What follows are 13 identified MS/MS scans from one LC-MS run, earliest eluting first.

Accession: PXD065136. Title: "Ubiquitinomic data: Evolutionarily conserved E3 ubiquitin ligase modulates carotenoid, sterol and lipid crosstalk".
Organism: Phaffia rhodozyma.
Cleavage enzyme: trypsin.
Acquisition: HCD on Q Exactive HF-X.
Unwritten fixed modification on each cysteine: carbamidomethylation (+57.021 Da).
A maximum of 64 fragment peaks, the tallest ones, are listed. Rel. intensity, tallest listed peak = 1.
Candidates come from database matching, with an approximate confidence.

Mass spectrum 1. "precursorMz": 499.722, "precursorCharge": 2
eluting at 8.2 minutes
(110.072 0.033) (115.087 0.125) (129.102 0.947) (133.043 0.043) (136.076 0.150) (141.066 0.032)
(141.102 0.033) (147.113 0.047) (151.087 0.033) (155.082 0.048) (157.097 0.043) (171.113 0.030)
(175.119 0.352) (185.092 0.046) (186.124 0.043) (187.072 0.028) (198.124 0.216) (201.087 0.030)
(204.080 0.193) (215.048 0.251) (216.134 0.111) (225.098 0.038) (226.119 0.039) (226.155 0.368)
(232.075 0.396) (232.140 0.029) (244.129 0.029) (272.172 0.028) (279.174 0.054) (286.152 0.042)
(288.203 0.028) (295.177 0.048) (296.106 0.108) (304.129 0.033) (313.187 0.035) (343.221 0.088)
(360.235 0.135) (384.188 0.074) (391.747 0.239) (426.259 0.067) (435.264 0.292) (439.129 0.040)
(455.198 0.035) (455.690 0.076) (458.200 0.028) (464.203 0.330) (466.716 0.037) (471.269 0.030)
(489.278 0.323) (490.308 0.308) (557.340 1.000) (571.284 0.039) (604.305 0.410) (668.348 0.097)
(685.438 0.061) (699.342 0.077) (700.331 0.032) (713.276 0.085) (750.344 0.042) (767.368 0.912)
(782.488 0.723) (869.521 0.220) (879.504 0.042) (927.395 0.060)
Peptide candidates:
1) ACYDEGKR: 0.99
Intensity explained: 36%
From protein: UDP-glucuronate decarboxylase (A0A0F7SHV6)
Neutral mass: 997.429 Da
Assigned peaks:
- y6, 767.368
- y5, 604.305
- b2, 232.075
- y1, 175.119
- y7(2+), 464.203
- y4, 489.278
- a2, 204.080
- imm Y, 136.076
- y3, 360.235
- y7-NH3(2+), 455.690
- y6(2+), 384.188
- y7, 927.395
- imm C(cam), 133.043
- y6-NH3, 750.344
- internal-CYD, 439.129
- y7-H2O(2+), 455.198
- y4-H2O, 471.269
Likely co-fragmented peptide: KSPKPTALR, 2+, precursor 499.31. Ions: b2 216.134, y2 288.203, b3 313.187, y5 557.340, y6 685.438, y7 782.488, y8 869.521

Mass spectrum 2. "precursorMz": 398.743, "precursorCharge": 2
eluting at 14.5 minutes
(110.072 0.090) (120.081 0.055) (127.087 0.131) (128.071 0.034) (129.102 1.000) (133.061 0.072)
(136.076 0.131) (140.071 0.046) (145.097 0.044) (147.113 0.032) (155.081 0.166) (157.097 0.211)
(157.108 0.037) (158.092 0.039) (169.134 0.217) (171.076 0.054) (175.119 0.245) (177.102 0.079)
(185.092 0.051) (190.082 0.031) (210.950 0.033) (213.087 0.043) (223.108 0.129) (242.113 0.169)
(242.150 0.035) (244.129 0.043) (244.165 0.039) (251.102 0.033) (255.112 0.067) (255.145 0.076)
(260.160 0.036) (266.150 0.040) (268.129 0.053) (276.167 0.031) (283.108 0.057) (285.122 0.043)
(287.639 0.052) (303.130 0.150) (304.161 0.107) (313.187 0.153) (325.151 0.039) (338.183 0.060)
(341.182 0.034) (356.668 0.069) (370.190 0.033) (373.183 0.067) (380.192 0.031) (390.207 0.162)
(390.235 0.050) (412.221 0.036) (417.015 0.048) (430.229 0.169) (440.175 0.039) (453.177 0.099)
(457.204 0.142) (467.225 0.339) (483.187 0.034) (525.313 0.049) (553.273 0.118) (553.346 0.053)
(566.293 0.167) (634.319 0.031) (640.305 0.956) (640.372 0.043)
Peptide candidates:
1) RSPALPR: 0.90
Intensity explained: 8%
From protein: 60s ribosomal protein l21 (A0A0F7SSC6)
Neutral mass: 795.471 Da
Assigned peaks:
- y1, 175.119
- y2-NH3, 255.145
- y5, 553.346
- parent-NH3(2+), 390.235
- b5, 525.313
- y6, 640.372
- y1-NH3, 158.092
- y1-H2O, 157.108

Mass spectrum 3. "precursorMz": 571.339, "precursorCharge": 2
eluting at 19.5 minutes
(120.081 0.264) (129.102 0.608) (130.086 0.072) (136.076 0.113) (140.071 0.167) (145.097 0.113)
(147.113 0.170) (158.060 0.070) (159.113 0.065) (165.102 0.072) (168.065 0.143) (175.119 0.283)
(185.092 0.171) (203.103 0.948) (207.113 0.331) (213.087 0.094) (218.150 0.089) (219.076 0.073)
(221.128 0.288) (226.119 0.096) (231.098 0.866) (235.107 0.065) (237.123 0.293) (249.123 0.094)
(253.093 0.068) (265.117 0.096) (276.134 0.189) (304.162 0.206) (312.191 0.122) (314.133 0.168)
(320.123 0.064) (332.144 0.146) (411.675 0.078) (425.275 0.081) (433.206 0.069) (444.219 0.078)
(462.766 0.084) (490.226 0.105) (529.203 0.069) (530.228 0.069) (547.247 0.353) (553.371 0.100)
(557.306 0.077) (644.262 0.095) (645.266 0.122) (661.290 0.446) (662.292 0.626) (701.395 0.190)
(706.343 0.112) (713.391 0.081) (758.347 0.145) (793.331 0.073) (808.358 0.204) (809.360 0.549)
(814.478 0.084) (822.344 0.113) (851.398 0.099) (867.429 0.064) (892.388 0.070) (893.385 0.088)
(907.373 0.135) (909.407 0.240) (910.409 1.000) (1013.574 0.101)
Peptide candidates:
1) KAQIANINAAK: 0.90
Intensity explained: 11%
From protein: T-complex protein 1 subunit gamma (A0A0F7SS36)
Neutral mass: 1140.663 Da
Assigned peaks:
- y1-H2O, 129.102
- y7, 701.395
- y1, 147.113
- y10, 1013.574
- y2, 218.150
- b9(2+), 462.766
- y8, 814.478
- y1-NH3, 130.086
Likely co-fragmented peptide: TETFNGGEER, 2+, precursor 570.25. Ions: y1 175.119, b2 231.098, y2 304.162, b3 332.144, y3 433.206, y4 490.226, y5 547.247, y6 661.290, y7 808.358, y8 909.407

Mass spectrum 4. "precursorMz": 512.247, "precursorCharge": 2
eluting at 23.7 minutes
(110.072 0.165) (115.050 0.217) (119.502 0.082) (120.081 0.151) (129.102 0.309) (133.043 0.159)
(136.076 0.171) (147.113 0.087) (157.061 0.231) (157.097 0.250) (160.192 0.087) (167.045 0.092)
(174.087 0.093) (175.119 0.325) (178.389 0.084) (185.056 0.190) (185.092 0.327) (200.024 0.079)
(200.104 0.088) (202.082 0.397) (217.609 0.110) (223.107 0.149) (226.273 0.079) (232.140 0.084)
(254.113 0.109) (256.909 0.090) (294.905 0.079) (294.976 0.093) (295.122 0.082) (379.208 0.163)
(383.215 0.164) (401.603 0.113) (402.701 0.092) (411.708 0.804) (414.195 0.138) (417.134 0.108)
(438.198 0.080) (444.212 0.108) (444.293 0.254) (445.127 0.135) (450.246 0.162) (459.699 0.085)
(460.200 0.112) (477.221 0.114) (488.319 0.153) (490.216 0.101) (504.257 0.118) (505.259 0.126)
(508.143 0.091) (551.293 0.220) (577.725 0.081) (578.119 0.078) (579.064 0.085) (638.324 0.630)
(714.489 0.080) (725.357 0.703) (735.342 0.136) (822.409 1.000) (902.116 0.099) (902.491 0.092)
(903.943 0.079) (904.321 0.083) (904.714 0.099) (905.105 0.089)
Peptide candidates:
1) SNPSSTAFGR: 0.99
Intensity explained: 51%
From protein: Pre-mRNA-splicing factor ATP-dependent RNA helicase PRP16 (A0A0F7SL14)
Neutral mass: 1022.479 Da
Assigned peaks:
- y8, 822.409
- y8(2+), 411.708
- y7, 725.357
- y6, 638.324
- b2, 202.082
- internal-PS, 185.092
- y1, 175.119
- internal-PS-CO, 157.097
- y5, 551.293
- b2-NH3, 185.056
- y3, 379.208
- y4, 450.246
- imm F, 120.081
- internal-PSSTA, 444.212
- a2, 174.087
- y8-H2O(2+), 402.701
- y2, 232.140

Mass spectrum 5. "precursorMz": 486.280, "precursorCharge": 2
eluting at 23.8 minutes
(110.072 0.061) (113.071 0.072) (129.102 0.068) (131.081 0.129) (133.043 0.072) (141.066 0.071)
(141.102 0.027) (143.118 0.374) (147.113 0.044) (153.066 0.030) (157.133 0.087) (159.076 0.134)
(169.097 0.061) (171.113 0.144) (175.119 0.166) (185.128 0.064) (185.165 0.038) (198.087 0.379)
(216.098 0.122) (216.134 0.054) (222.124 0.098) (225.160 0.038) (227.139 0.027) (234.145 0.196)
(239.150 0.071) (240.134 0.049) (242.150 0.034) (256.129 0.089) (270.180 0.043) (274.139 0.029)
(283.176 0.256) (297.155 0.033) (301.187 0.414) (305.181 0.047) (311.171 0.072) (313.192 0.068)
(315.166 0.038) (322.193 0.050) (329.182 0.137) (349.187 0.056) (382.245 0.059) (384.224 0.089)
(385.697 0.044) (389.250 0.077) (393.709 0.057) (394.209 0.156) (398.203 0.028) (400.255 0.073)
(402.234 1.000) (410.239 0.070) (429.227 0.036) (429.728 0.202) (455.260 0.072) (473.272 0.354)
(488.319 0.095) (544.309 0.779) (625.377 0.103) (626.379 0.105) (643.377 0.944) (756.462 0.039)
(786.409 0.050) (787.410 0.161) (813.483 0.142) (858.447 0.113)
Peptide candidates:
1) GTGIVAAPASK: 0.99
Intensity explained: 70%
From protein: Small ribosomal subunit protein uS5 (rps2, Q9C1U8)
Neutral mass: 970.545 Da
Assigned peaks:
- y4, 402.234
- y7, 643.377
- y6, 544.309
- a4, 301.187
- b3-H2O, 198.087
- internal-GI-CO, 143.118
- y5, 473.272
- y2, 234.145
- internal-GI, 171.113
- y9, 813.483
- b4, 329.182
- b2, 159.076
- a2, 131.081
- b3, 216.098
- internal-PAS, 256.129
- y4-H2O, 384.224
- y5-H2O, 455.260
- b4-H2O, 311.171
- b2-H2O, 141.066
- b5-H2O, 410.239
- y1-H2O, 129.102
- internal-AP, 169.097
- y2-H2O, 216.134
- y7(2+), 322.193
- internal-AAP, 240.134
- y3, 305.181
- y1, 147.113
- internal-GIV, 270.180
- y8, 756.462
- internal-VAA, 242.150
- internal-AP-CO, 141.102

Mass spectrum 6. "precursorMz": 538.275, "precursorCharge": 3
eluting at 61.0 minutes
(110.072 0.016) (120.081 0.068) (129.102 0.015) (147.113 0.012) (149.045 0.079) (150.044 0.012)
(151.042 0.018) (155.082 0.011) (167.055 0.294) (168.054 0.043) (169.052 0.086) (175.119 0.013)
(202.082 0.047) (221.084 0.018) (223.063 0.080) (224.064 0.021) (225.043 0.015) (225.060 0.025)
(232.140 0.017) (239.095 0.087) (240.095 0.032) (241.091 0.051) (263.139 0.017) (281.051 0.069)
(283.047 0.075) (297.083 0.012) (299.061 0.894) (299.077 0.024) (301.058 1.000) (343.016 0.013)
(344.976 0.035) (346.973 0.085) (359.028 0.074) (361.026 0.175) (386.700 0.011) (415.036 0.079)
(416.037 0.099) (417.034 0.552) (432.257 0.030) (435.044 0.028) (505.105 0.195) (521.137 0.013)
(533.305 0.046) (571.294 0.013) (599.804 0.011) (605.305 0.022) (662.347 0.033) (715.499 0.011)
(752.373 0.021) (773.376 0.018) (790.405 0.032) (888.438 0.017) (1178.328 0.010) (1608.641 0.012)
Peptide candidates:
1) K(gg)TFNFAQETSIGR: 0.90
Intensity explained: 6%
From protein: Ubiquitin domain (A0A0F7SKS9)
Neutral mass: 1611.803 Da
Assigned peaks:
- imm F, 120.081
- y5, 533.305
- y6, 662.347
- y7, 790.405
- y4, 432.257
- b4, 605.305
- b5, 752.373
- y7-NH3, 773.376
- y2, 232.140
- y1, 175.119
- y7-H2O(2+), 386.700

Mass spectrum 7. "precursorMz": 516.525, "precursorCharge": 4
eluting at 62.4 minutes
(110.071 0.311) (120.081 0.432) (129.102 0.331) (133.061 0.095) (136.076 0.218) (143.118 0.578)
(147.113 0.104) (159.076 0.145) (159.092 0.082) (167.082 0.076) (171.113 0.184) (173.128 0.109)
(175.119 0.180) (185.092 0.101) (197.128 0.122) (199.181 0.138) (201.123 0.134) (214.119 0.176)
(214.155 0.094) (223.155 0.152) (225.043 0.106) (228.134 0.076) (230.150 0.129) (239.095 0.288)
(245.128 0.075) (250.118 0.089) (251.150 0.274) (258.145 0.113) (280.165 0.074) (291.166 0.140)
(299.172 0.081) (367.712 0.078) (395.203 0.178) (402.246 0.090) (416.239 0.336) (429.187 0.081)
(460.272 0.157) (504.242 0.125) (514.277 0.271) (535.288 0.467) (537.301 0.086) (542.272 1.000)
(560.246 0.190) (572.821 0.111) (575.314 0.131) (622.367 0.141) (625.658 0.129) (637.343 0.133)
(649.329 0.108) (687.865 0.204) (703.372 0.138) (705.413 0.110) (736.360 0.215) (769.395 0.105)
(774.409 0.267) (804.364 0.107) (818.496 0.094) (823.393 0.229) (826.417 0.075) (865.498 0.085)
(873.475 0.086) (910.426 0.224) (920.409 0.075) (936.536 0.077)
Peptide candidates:
1) AVQLNYTEAHAHLQQAIR: 0.99
Intensity explained: 22%
From protein: 26S proteasome regulatory complex, subunit RPN3/PSMD3 (A0A0F7SJM0)
Neutral mass: 2062.071 Da
Assigned peaks:
- a2, 143.118
- imm H, 110.071
- imm Y, 136.076
- y12(2+), 687.865
- b2, 171.113
- y1, 175.119
- y11(2+), 637.343
- y10(2+), 572.821
- y13(2+), 769.395
- y9(2+), 537.301
- y7, 865.498
- b3, 299.172
- y8, 936.536
- y14(2+), 826.417

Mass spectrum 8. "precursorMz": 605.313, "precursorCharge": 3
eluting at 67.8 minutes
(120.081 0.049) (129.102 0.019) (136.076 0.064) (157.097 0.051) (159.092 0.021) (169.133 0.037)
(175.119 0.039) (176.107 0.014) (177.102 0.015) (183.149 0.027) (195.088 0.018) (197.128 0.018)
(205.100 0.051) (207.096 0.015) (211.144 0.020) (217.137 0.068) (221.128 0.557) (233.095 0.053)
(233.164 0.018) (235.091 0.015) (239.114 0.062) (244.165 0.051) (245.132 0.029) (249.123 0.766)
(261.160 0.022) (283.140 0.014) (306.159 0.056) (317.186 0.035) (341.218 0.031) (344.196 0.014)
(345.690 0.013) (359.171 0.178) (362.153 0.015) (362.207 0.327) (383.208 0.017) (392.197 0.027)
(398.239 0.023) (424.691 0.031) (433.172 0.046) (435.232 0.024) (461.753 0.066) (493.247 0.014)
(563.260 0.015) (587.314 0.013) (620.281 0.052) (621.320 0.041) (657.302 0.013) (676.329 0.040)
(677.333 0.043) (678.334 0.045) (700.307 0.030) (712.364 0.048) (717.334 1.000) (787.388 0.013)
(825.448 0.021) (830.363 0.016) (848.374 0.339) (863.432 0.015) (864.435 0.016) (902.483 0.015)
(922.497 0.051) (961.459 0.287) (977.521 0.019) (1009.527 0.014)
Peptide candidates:
1) THPVWPSSPLDQAGPPK: 0.90
Intensity explained: 9%
From protein: Uncharacterized protein (A0A0F7SM78)
Neutral mass: 1812.917 Da
Assigned peaks:
- y9(2+), 461.753
- b2, 239.114
- y2, 244.165
- y9, 922.497
- y7, 712.364
- b5, 621.320
- y3, 341.218
- b4, 435.232
- y4, 398.239
- y8, 825.448
- imm W, 159.092
- y1-H2O, 129.102
- y10, 1009.527
- b7-H2O, 787.388
Likely co-fragmented peptide: TFIMPGQEMR, 2+, precursor 605.29. Ions: y1 175.119, b2 249.123, y2 306.159, b3 362.207, b4 493.247, y4 563.260, y5 620.281, y6 717.334, y7 848.374, y8 961.459

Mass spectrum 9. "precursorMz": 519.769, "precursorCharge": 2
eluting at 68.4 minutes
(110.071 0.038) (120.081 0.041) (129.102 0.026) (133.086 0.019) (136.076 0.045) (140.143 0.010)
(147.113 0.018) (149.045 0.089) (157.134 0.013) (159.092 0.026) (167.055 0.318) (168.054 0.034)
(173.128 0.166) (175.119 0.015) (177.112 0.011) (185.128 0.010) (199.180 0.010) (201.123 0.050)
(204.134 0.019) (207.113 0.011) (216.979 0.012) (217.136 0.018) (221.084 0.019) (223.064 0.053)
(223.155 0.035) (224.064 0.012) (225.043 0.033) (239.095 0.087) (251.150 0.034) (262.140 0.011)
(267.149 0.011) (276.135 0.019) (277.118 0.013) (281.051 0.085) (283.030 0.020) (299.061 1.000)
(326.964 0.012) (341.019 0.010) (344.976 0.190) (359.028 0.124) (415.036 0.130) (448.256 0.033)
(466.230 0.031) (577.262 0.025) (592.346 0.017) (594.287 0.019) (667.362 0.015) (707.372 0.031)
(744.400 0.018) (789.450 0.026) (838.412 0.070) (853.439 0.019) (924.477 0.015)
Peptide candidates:
1) SIMLQGFDK: 0.90
Intensity explained: 15%
From protein: 1 domain protein (A0A0F7SSN5)
Neutral mass: 1037.523 Da
Assigned peaks:
- a2, 173.128
- y7, 838.412
- b2, 201.123
- imm F, 120.081
- y4, 466.230
- y6, 707.372
- y1-H2O, 129.102
- y5-NH3, 577.262
- y5, 594.287
- y1, 147.113
- y2, 262.140

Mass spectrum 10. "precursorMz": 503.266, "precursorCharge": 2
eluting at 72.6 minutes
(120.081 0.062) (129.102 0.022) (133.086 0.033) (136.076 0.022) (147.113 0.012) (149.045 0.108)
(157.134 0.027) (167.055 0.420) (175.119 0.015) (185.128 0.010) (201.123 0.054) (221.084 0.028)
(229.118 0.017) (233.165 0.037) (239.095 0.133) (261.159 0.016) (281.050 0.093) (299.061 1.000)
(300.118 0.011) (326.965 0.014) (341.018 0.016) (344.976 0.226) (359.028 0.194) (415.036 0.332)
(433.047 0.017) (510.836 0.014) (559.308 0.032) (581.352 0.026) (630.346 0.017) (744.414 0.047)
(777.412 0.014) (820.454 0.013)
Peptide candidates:
1) DLFAPSDLK: 0.90
Intensity explained: 7%
From protein: Fatty acid synthase complex subunit beta (A0A0F7SU12)
Neutral mass: 1004.517 Da
Assigned peaks:
- imm F, 120.081
- a2, 201.123
- y5, 559.308
- y1-H2O, 129.102
- b2, 229.118
- y6, 630.346
- y7, 777.412
- y1, 147.113

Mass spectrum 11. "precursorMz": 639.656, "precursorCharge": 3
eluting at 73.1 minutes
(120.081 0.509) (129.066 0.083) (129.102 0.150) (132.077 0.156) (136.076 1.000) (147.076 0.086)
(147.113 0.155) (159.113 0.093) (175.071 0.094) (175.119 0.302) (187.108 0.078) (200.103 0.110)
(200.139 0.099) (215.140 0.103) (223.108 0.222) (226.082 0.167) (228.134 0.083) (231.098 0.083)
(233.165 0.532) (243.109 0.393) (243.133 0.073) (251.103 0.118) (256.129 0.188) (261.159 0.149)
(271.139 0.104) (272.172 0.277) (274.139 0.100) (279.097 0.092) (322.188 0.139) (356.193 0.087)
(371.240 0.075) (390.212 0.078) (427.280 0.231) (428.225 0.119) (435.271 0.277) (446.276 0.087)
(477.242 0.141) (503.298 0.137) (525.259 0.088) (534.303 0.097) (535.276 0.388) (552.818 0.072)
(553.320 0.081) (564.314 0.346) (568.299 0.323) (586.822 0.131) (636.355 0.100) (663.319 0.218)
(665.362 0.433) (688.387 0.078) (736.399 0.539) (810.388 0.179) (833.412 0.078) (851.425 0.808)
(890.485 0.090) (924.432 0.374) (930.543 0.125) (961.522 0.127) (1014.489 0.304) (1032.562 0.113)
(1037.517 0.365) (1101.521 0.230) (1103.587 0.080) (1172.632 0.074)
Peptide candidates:
1) IFK(gg)GQQSYDATEIFR: 0.99
Intensity explained: 53%
From protein: ER vesicle integral membrane protein involved in establishing cell polarity, signaling and protein degradation (A0A0F7SQH8)
Neutral mass: 1915.946 Da
Assigned peaks:
- imm Y, 136.076
- y7, 851.425
- y6, 736.399
- a2, 233.165
- imm F, 120.081
- y5, 665.362
- y4, 564.314
- y8, 1014.489
- y1, 175.119
- y3, 435.271
- y9, 1101.521
- internal-SY-CO, 223.108
- b2, 261.159
- y2, 322.188
- b3, 503.298
- internal-K(gg)GQ, 428.225
- internal-SY, 251.103
- internal-EI-CO, 215.140
- internal-YD, 279.097
- b8-NH3(2+), 525.259
- internal-TE, 231.098
- y7-H2O, 833.412
- internal-FK(gg), 390.212
- internal-EI, 243.133
Likely co-fragmented peptide: NQLNFWTNSR, 2+, precursor 640.31. Ions: b2 243.109, b3 356.193, y4 477.242, y5 663.319, y6 810.388, y7 924.432, y8 1037.517

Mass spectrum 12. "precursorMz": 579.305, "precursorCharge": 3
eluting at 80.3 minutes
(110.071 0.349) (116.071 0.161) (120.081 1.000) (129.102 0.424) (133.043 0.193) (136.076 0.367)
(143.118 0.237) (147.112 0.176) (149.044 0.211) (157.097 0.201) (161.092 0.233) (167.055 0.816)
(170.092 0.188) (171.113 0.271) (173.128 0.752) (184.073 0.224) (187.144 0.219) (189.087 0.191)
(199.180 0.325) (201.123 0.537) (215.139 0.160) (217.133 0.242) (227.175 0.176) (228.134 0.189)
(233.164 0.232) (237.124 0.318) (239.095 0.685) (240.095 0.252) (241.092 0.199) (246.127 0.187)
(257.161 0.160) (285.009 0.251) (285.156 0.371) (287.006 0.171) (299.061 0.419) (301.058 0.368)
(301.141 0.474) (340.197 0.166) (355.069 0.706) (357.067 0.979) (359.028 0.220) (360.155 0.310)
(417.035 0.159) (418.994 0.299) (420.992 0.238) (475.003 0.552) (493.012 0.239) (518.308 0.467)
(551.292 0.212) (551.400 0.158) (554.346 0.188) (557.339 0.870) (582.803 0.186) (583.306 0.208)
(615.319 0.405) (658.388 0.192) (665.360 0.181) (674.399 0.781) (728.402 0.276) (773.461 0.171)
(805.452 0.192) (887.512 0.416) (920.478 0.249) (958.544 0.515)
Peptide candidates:
1) STNLGVPFDFTPK(gg)AK: 0.98
Intensity explained: 21%
From protein: Pleckstrin homology-like domain (A0A0F7SMT2)
Neutral mass: 1734.893 Da
Assigned peaks:
- imm F, 120.081
- y4, 557.339
- y2-NH3, 201.123
- y1-H2O, 129.102
- y7, 920.478
- a2, 161.092
- y9(2+) iso1, 583.306
- y6, 805.452
- y5, 658.388
- b2, 189.087
- y9(2+), 582.803
- y1, 147.112

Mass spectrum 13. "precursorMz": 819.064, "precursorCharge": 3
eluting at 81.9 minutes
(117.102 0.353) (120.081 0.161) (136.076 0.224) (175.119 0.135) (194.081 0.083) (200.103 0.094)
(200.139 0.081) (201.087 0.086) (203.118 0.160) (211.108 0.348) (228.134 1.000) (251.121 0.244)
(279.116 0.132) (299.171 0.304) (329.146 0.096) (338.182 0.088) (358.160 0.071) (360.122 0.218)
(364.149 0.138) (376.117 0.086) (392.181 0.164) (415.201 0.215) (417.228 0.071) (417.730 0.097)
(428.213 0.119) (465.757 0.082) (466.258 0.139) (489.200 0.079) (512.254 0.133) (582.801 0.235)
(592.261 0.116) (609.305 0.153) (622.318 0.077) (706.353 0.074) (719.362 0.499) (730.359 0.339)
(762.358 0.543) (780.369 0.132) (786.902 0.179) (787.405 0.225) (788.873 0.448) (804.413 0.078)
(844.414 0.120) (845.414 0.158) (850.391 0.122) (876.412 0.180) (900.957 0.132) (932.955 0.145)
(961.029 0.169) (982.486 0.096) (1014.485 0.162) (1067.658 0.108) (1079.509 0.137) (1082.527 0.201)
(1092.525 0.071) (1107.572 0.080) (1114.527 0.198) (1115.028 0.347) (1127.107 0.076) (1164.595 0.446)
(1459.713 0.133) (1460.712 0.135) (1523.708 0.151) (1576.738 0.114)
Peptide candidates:
1) VQAEYLDLPM(ox)DGPYKPFHYR: 0.99
Intensity explained: 63%
From protein: adenosylhomocysteinase (A0A0F7SM14)
Neutral mass: 2454.170 Da
Assigned peaks:
- b2, 228.134
- y12(2+), 762.358
- y5, 719.362
- y9, 1164.595
- b2-NH3, 211.108
- y18(2+) iso1, 1115.028
- y12-CH4SO(2+), 730.359
- b3, 299.171
- y9(2+), 582.801
- imm Y, 136.076
- internal-PM(ox)D, 360.122
- y18-CH4SO(2+), 1082.527
- y18(2+), 1114.527
- y14(2+), 876.412
- internal-YLD, 392.181
- y16(2+), 1014.485
- imm F, 120.081
- y12, 1523.708
- y15(2+), 932.955
- internal-AEY, 364.149
- y12-CH4SO iso1, 1460.712
- y1, 175.119
- y12-CH4SO, 1459.713
- y15-CH4SO(2+), 900.957
- y14-CH4SO(2+), 844.414
- b4, 428.213
- y16-CH4SO(2+), 982.486
- internal-QAE, 329.146
- internal-QA, 200.103
- y2, 338.182
- internal-AE, 201.087
- a2, 200.139
- y8, 1107.572